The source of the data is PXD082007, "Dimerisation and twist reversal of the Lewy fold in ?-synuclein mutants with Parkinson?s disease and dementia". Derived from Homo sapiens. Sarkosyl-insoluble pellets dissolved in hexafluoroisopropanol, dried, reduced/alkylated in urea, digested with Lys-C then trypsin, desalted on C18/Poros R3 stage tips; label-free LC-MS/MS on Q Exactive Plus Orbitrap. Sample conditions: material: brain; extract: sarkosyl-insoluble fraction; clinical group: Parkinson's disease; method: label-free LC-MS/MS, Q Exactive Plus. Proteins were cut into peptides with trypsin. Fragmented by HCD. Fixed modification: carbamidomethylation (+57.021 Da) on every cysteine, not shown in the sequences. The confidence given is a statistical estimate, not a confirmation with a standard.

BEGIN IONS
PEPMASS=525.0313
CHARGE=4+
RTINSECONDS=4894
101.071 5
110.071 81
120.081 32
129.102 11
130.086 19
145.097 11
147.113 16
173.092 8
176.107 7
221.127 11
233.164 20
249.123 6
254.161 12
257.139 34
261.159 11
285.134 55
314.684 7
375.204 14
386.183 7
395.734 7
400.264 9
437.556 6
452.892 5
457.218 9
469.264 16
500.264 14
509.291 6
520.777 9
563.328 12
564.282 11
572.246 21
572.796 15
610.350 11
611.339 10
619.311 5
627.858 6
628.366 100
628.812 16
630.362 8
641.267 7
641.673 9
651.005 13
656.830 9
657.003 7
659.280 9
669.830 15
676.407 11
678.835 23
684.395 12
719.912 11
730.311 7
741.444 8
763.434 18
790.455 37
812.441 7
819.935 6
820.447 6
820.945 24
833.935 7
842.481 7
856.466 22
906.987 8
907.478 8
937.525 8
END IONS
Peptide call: HFTADSALRQQTLPRPMK 99%
Molecular formula: C91H149N29O26S | Calculated monoisotopic mass: 2096.0949 Da | Intensity explained: 73% | Cleavages seen: 13 of 17 | Organism: Homo sapiens | Precursor neutral mass: 2096.096 Da
Explained peaks:
imm Q: 101.071
imm H: 110.071
imm F: 120.081
y1-H2O: 129.102
y1-NH3: 130.086
int TA-CO: 145.097
y1: 147.113
int TA: 173.092
int FT-CO: 221.127
int FT: 249.123
int PR: 254.161
a2: 257.139
b2: 285.134
y5++: 314.684
y3: 375.204
b3: 386.183
b12+++: 452.892
b4: 457.218
y13+++: 509.291
parent-NH3++++: 520.777
b10++: 564.282
b5: 572.246
y5-NH3: 611.339
b11-H2O++: 619.311
y10++: 627.858
y5: 628.366
b6-H2O: 641.267
b17+++: 651.005
b6: 659.280
b12-H2O++: 669.830
b12++: 678.835
y11++: 684.395
y12++: 719.912
b7: 730.311
y6: 741.444
y13++: 763.434
y14-NH3++: 812.441
y14++: 820.945
y7: 842.481
y15++: 856.466
y16++: 906.987